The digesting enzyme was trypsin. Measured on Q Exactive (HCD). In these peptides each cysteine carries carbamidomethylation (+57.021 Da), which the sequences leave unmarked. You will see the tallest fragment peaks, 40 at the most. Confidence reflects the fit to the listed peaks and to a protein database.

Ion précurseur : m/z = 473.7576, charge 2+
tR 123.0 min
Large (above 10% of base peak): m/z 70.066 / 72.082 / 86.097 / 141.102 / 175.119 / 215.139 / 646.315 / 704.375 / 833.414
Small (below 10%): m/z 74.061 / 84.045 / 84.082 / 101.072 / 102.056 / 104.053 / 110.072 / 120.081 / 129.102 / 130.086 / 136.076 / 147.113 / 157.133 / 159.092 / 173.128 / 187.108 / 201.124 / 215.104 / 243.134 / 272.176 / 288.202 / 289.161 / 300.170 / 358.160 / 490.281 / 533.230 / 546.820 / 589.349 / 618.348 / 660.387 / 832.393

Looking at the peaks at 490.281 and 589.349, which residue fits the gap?
gap=99.068; residue=valine (V); residue mass=99.068

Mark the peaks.
imm(V) 72.082
imm(E-H2O) 84.045
imm(L/I) 86.097
imm(E) 102.056
imm(M) 104.053
y_1 175.119
internal DV-CO 187.108
internal DV 215.104
a_2 215.139
b_2 243.134
y_2 288.202
b_3 358.160
y_4 490.281
y_5 589.349
y_6 704.375
y_7 833.414

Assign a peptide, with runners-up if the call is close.
IEDVAMLR, 0.99

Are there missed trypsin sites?
No, none.